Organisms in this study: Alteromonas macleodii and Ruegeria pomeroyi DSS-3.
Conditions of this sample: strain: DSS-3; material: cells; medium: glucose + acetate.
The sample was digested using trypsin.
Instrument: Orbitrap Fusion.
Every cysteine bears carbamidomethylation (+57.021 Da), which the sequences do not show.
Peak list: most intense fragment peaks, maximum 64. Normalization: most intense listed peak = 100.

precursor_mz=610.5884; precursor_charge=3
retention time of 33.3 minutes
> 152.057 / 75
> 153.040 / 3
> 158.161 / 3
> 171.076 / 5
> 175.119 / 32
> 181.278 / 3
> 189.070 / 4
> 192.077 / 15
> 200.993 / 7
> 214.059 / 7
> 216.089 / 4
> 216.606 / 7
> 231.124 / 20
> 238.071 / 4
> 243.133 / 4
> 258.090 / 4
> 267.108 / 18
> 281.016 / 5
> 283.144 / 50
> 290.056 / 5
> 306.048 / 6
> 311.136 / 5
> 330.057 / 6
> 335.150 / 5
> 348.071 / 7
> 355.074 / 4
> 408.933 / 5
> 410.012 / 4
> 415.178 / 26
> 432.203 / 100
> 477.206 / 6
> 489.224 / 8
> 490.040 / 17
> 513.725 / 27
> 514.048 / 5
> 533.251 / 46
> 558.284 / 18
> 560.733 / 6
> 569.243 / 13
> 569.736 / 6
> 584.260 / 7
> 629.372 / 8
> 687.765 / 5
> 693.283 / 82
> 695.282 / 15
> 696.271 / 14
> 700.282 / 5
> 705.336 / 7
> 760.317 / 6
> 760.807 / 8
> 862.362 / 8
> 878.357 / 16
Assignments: 175.119 y1 +R, 335.150 y2 +C, 432.203 y3 +P, 216.606 y3++, 533.251 y4 +T, 693.283 y5 +C, 878.357 y7 +GQ, 696.271 y11++, 760.317 y12++ +K, 311.136 b2 +FY, 705.336 b5 +KHE, 569.243 b9++, 415.178 y3-NH3, 558.284 b4-H2O, 560.733 b9-NH3++, 283.144 a2, 258.090 int. PC, 267.108 int. HE
Proposed peptide: FYKHESCGQCTPCR [0.99]
Modified residues: only the fixed ones; Molecular formula: C75H112N24O24S3; Intensity explained: 58%; Cleavages seen: 9 of 13; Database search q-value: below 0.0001; From protein: NADH-quinone oxidoreductase subunit F (nuoF, Q5LPS2); Precursor neutral mass: 1828.743 Da